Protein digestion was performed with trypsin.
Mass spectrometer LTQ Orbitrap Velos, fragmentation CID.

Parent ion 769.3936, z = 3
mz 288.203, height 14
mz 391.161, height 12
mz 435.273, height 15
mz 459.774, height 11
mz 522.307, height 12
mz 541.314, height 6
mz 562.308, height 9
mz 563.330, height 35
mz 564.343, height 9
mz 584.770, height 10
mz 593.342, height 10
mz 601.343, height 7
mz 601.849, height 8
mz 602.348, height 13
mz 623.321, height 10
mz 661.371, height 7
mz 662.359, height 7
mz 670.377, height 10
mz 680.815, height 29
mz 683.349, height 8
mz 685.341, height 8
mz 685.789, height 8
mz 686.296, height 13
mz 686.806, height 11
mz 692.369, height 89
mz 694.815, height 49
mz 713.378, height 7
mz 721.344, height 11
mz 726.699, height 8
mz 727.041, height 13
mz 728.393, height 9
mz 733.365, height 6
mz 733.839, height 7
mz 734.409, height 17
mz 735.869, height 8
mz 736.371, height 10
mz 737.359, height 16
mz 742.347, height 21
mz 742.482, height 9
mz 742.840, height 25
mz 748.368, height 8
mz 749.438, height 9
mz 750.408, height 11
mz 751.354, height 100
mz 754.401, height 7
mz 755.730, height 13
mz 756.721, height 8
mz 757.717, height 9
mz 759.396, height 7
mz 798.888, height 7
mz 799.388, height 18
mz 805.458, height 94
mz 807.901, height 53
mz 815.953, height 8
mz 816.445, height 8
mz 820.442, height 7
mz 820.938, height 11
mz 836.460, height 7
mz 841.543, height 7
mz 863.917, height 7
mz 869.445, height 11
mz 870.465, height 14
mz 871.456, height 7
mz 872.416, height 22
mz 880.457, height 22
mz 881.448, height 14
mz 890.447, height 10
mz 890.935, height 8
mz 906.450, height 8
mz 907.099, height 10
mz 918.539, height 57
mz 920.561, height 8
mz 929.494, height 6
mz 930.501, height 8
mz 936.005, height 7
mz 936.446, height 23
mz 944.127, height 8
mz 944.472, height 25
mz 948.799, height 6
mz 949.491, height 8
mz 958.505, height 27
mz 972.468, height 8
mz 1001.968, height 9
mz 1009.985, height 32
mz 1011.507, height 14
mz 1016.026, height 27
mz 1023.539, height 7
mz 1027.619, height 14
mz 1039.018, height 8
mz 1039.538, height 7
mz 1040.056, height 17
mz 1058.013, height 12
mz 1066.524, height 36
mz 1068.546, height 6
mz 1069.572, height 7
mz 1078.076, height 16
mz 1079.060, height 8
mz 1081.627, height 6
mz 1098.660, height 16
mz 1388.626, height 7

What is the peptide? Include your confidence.
- AGFDGVEIHGANGYLIEQFLR, probability 90%

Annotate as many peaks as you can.
b_15^2 at 751.35 | y_6 at 805.46 | y_5 at 692.37 | y_7 at 918.54 | b_16^2 at 807.90 | b_14^2 at 694.82 | b_20^2 at 1066.52 | y_4 at 563.33 | b_19^2 at 1009.99 | y_17^2 at 958.51 | y_18^2 at 1016.03 | b_15-NH3^2 at 742.84 | b_18^2 at 936.45 | y_15^2 at 880.46 | b_17^2 at 872.42 | b_15-H2O^2 at 742.35 | b_16-NH3^2 at 799.39 | y_3 at 435.27 | y_2 at 288.20 | b_14-NH3^2 at 686.30 | b_4 at 391.16 | b_20-NH3^2 at 1058.01 | y_7^2 at 459.77 | b_12^2 at 584.77 | y_17-H2O^2 at 949.49 | b_17-NH3^2 at 863.92 | b_16-H2O^2 at 798.89 | y_15-H2O^2 at 871.46 | y_11^2 at 662.36 | b_14 at 1388.63 | y_13^2 at 759.40